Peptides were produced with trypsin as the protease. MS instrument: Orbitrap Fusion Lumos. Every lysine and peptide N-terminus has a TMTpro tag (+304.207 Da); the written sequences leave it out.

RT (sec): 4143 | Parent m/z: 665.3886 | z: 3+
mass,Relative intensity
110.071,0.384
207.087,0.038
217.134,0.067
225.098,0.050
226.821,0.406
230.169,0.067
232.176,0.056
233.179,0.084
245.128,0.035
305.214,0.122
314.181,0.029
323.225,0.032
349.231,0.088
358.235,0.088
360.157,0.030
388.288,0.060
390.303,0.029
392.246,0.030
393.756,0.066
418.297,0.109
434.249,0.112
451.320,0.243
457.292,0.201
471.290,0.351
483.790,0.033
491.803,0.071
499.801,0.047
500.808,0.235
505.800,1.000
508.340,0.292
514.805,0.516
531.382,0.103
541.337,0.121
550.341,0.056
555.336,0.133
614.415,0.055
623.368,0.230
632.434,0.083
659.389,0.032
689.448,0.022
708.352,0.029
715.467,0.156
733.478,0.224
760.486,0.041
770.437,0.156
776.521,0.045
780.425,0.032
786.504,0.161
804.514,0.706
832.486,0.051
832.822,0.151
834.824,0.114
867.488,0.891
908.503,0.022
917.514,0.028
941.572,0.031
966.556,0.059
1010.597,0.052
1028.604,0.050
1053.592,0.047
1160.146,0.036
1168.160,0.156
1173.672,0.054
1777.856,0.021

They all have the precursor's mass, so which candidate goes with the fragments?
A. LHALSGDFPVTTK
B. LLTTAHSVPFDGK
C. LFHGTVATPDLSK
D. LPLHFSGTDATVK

Answer: B (LLTTAHSVPFDGK). Series b and y, matched ions: 2 for A, 17 for B, 2 for C and 2 for D.

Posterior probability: 99%
Peak labels:
y1 451.320
y2 508.340
y3 623.368
y4 770.437
y5 867.488
y5^2+ 434.249
y6 966.556
y7 1053.592
b1 418.297
b2 531.382
b3 632.434
b4 733.478
b5 804.514
b6 941.572
b6^2+ 471.290
b7 1028.604
b7^2+ 514.805
y12-NH3^2+ 780.425
b3-H2O 614.415
b4-H2O 715.467
b5-H2O 786.504
b7-H2O 1010.597
b7-H2O^2+ 505.800
b8-H2O^2+ 555.336
a1 390.303
a5 776.521
prec-H2O^3+ 659.389
int HS-H2O 207.087
int PF-CO 217.134
int HS 225.098
int PF 245.128
int PFD 360.157
Imm-H 110.071
intact tag 305.214